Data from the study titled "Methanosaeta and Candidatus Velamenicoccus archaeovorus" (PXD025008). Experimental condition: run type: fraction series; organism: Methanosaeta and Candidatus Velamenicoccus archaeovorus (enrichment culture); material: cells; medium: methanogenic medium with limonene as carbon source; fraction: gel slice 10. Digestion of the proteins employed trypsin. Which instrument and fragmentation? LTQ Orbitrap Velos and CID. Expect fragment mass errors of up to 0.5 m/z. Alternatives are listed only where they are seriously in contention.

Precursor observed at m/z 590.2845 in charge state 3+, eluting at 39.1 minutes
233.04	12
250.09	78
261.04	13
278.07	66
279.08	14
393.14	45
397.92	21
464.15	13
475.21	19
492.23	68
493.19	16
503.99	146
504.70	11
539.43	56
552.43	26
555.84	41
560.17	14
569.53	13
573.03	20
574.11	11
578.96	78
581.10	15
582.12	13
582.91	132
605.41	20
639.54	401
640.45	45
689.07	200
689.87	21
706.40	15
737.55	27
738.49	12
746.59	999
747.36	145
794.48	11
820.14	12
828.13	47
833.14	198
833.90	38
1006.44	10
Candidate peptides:
1. NYDVISAPN[+0.9840]GEEGFKK [high]
PTMs: deamidation on N9; Elemental formula: C78H117N19O28; Monoisotopic mass: 1767.8315 Da; Precursor error: +0.1 ppm; Cleavages seen: 8 of 15; Neutral mass: 1767.832 Da; Stretches of unproven order: P8-N9, G10-K16
Explained peaks: 250.09 is a2; 278.07 is b2; 393.14 is b3; 397.92 is y7++; 492.23 is b4; 493.19 is b4 M+1; 503.99 is y9++; 539.43 is y10++; 552.43 is y15+++; 582.91 is y11++; 605.41 is b5; 639.54 is y12++; 689.07 is y13++; 746.59 is y14++; 828.13 is y15++